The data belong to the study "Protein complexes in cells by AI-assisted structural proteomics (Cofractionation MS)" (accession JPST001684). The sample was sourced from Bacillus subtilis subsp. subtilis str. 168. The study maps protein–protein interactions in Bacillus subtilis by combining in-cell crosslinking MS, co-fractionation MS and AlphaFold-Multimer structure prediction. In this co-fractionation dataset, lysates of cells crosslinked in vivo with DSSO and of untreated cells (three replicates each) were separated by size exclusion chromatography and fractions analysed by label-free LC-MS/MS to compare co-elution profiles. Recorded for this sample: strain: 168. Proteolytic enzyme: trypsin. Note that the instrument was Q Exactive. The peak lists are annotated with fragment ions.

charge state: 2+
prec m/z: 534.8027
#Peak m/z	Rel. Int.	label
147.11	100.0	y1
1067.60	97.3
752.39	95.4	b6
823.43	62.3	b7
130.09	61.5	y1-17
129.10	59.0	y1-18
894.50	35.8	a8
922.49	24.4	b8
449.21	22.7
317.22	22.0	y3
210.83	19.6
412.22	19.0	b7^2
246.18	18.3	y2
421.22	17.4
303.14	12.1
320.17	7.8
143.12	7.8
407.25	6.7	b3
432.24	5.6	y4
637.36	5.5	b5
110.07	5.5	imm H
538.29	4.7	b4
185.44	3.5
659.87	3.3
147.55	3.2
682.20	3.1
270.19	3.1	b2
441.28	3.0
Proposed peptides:
1) RIHMVDAVK [confident, 99%]
Mods: none; Molecular formula: C46H81N15O12S; Monoisotopic mass: 1067.5910 Da; Error: -0.1 ppm; Matched intensity: 72%; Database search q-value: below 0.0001; From protein: Lysine--tRNA ligase (lysS, P37477); Protein's organism: Bacillus subtilis; Order taken from the database: R1-I2